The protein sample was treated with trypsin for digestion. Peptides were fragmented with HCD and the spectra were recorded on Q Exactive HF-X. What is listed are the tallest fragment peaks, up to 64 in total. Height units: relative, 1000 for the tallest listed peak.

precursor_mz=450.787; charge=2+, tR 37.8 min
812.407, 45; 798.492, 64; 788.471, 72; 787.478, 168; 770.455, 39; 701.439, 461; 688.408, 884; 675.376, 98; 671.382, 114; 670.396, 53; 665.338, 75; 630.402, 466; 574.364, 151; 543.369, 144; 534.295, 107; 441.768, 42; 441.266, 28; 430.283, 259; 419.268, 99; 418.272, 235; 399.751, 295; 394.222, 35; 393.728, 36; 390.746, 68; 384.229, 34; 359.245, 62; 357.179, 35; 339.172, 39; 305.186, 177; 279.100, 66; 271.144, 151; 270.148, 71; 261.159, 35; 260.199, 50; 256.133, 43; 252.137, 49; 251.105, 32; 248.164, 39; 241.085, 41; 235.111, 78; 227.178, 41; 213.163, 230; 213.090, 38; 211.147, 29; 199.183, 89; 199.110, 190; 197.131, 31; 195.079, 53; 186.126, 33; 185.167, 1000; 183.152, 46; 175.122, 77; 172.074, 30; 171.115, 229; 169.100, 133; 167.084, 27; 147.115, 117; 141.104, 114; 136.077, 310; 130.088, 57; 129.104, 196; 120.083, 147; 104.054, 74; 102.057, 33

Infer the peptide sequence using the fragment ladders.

The neutral mass is 899.559 Da for the 2+ precursor at m/z 450.787.

y series, read from the C-terminus, starting from water plus a proton (19.018):
y1 147.115: +128.097 = K
y2 248.164: +101.049 = T
y3 305.186: +57.022 = G
y4 418.272: +113.086 = L/I
y 574.364: +156.092 = a mass that would fit R, or G + V
y 688.408: +114.044 = N
y 787.478: +99.070 = V
Gap from the last y ion to MH+: 113.09 = L/I

b series, read from the N-terminus, starting from a proton (1.007):
b2 213.163: +212.156 = a mass that would fit L/I + V
b4 384.229: +171.066 = a mass that would fit G + N

Across the two ladders, b 384.229 to the complement of y 574.364: 57.02 = G
Across the two ladders, b 384.229 to the complement of y 418.272: 99.07 = V

For the matched peptide, LVNGVLGTK, the calculated mass is 899.544 Da. The masses do not tell L from I, so that choice is not read from the ladders.

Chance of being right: 99%
Fragment assignments: 147.115 y1, 248.164 y2, 305.186 y3, 418.272 y4, 574.364 y6, 688.408 y7, 787.478 y8, 213.163 b2, 384.229 b4, 129.104 y1-H2O, 130.088 y1-NH3, 670.396 y7-H2O, 671.382 y7-NH3, 770.455 y8-NH3, 185.167 a2, 271.144 int. VNG